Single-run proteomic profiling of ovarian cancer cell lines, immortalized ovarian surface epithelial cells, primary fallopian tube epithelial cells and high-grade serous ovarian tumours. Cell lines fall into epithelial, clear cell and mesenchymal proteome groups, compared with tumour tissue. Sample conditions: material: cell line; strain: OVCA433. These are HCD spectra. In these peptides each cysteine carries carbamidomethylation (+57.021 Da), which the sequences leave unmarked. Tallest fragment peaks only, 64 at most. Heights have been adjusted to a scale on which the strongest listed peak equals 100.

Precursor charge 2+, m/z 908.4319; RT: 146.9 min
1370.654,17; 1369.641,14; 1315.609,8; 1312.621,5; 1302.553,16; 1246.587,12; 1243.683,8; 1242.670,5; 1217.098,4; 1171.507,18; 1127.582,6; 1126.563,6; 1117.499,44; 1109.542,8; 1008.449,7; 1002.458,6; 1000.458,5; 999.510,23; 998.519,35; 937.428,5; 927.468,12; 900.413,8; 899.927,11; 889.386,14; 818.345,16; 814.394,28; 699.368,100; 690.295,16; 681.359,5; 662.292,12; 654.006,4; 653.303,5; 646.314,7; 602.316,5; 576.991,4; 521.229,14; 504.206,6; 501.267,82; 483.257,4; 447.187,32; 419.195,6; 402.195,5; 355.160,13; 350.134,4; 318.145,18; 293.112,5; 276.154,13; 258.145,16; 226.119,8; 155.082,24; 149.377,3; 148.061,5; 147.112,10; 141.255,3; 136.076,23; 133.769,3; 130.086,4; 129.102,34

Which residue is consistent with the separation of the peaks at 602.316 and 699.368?
The peaks are 97.052 apart, matching proline (P) with residue mass 97.053.

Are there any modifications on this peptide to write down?
No modifications to list.

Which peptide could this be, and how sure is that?
PGYEGWQALDPTPQEK
Posterior probability: 99%

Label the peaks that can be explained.
699.368: y_6
501.267: y_4
1117.499: b_10
998.519: y_9
129.102: y_1-H2O
447.187: b_4
814.394: y_7
155.082: b_2
136.076: immonium Y
318.145: b_3
258.145: y_2-H2O
818.345: b_7
690.295: b_6
889.386: b_8
355.160: internal PQE
276.154: y_2
662.292: a_6
927.468: y_8
899.927: prec-NH3^2
147.112: y_1
226.119: internal PQ
1315.609: b_12
1109.542: y_10-NH3
419.195: a_4
504.206: b_5
1002.458: b_9
1126.563: y_10
293.112: internal YE
681.359: y_6-H2O
602.316: y_5
130.086: y_1-NH3
483.257: y_4-H2O
350.134: internal GYE

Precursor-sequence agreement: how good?
The calculated m/z is 908.4310, so the error is +0.9 ppm.

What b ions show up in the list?
b2, b3, b4, b5, b6, b7, b8, b9, b10 and b12.

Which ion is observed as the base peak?
Identity of m/z 699.368: y_6 - the last 6 residues (PTPQEK), charge 1+.